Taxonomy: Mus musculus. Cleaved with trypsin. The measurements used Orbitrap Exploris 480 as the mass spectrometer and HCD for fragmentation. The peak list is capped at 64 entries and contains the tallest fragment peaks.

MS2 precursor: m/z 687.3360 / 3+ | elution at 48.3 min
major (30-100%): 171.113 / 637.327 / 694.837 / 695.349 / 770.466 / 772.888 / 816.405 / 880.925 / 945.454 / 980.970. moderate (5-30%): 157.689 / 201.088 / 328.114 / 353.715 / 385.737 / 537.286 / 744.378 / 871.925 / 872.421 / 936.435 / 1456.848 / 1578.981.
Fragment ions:
| m/z | ion |
|---|---|
| 770.466 | y7 |
| 385.737 | y7++ |
| 537.286 | y10++ |
| 637.327 | y12++ |
| 694.837 | y13++ |
| 744.378 | y14++ |
| 772.888 | y15++ |
| 816.405 | y16++ |
| 880.925 | y17++ |
| 945.454 | y18++ |
| 980.970 | y19++ |
| 171.113 | b2 |
| 871.925 | y17-H2O++ |
| 872.421 | y17-NH3++ |
| 936.435 | y18-H2O++ |
| 201.088 | int. AE |
Sequence: VAEESGVDAETSDGTLPARR
Match confidence: 99%
PTMs: none
Elemental formula: C83H138N26O35
Theoretical neutral mass: 2058.9818 Da
Precursor mass error: +2.1 ppm
Explained intensity: 87%
Backbone bonds with an ion: 10 of 19
Protein: Phospholipid-transporting ATPase ABCA1 (Abca1, P41233)
Precursor neutral mass: 2058.986 Da